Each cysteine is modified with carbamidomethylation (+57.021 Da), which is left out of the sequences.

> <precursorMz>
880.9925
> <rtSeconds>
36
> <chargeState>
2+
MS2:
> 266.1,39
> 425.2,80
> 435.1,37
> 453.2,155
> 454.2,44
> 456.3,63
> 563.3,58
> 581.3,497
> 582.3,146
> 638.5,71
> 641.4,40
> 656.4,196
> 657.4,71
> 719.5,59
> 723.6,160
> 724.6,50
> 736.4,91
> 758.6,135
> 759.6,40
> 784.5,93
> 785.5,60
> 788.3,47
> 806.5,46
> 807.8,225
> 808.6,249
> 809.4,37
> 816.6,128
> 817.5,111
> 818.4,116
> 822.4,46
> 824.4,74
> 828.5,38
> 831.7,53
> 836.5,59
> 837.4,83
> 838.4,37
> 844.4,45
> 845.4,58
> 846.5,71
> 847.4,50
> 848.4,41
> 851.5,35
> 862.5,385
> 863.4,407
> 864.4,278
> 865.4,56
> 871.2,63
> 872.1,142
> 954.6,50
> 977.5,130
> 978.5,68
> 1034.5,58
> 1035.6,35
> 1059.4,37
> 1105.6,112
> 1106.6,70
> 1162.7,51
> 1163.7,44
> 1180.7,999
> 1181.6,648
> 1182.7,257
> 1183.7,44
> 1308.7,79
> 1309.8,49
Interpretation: VSEHKPEAVKPLAEVK, probability 99%
Monoisotopic mass: 1759.9832 Da
Explained intensity: 53%
Observed mass: 1759.970 Da
Order taken from the database: V1-E3, P6-E7, A8-V9, P11-E14, V15-K16
Interpreted peaks: 656.4 [y(6)] | 784.5 [y(7)] | 954.6 [y(9)] | 1180.7 [y(11)] | 1308.7 [y(12)] | 723.6 [y(13)++] | 453.2 [b(4)] | 581.3 [b(5)] | 977.5 [b(9)] | 1105.6 [b(10)] | 758.6 [b(14)++] | 638.5 [y(6)-H2O] | 1162.7 [y(11)-H2O] | 435.1 [b(4)-H2O] | 563.3 [b(5)-H2O] | 425.2 [a(4)] | 872.1 [precursor-H2O++] | 454.2 [b(4) isotope] | 582.3 [b(5) isotope] | 657.4 [y(6) isotope] | 785.5 [y(7) isotope] | 978.5 [b(9) isotope] | 1106.6 [b(10) isotope] | 1181.6 [y(11) isotope] | 1309.8 [y(12) isotope]

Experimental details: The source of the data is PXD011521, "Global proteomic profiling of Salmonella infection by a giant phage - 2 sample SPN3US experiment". Proteins were cut into peptides with trypsin. Note that the instrument was LTQ Orbitrap Velos. MS2 resolution: low (0.5 m/z tolerance).